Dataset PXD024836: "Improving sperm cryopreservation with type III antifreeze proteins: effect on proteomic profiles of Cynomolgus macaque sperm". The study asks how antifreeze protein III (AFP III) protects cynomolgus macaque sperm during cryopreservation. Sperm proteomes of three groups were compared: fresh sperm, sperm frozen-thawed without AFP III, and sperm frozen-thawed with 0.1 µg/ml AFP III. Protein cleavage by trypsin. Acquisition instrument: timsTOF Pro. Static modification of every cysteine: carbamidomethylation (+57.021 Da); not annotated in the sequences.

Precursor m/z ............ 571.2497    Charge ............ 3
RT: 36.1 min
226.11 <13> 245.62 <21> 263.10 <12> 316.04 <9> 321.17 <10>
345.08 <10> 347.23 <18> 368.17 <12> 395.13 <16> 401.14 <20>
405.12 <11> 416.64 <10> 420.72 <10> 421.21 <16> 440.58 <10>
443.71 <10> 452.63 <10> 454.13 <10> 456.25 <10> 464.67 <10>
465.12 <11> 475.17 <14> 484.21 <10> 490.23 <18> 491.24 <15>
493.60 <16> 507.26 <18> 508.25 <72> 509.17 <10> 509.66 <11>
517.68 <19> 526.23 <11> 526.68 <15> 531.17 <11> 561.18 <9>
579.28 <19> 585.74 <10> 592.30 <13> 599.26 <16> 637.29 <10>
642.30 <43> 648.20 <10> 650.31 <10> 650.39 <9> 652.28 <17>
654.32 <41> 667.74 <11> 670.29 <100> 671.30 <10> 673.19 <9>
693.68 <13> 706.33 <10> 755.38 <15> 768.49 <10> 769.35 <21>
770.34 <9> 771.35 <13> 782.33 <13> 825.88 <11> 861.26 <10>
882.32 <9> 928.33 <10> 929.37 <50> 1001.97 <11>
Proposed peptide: HLSTCALCDFCSLK
Probability correct: 0.99
Error: -14.9 ppm
Matched intensity: 39%
Explained peaks:
347.23: y3
507.26: y4
654.32: y5
769.35: y6
929.37: y7
599.26: b5
670.29: b6
490.23: y4-17
245.62: y4-17^2+
637.29: y5-17
421.21: b4-18
652.28: b6-18
642.30: a6
395.13: internal FCS